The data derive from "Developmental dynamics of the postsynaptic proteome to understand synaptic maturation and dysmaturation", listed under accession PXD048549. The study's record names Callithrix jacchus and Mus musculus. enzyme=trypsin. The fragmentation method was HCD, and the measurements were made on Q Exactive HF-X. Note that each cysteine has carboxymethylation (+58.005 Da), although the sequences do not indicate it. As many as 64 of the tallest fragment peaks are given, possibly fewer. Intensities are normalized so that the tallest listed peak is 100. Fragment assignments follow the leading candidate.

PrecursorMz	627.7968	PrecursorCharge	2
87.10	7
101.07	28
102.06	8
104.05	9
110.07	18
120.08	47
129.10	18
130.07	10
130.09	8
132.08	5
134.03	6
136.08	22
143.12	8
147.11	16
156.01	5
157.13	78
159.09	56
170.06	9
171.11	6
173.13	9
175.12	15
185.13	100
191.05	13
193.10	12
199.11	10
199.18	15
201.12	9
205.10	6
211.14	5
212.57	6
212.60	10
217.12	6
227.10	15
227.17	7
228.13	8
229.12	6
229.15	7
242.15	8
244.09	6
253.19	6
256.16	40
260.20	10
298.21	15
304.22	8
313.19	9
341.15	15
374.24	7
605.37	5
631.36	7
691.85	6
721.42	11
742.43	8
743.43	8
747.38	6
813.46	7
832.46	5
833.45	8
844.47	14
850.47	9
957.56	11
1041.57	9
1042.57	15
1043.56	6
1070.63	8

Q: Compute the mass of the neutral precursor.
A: The calculation (m/z − 1.00728) × 2 returns 1253.579 Da.

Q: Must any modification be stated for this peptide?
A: No modification to report.

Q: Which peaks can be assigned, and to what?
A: 147.11 -> y1 +K, 260.20 -> y2 +L, 374.24 -> y3 +N, 721.42 -> y6 +SFL, 850.47 -> y7 +E, 129.10 -> y1-H2O, 130.09 -> y1-NH3, 832.46 -> y7-H2O, 191.05 -> a2, 102.06 -> imm E, 120.08 -> imm F, 159.09 -> imm W

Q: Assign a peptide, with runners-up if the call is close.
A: {"GCWESFLNLK": "almost certain, 99%"}
Apparently also in the isolation window: AIALQPENPMAHFLLGR, charge 3, m/z 626.68; its peaks: 175.12 -> y1, 185.13 -> b2, 256.16 -> b3, 605.37 -> y5, 742.43 -> y6, 1041.57 -> y9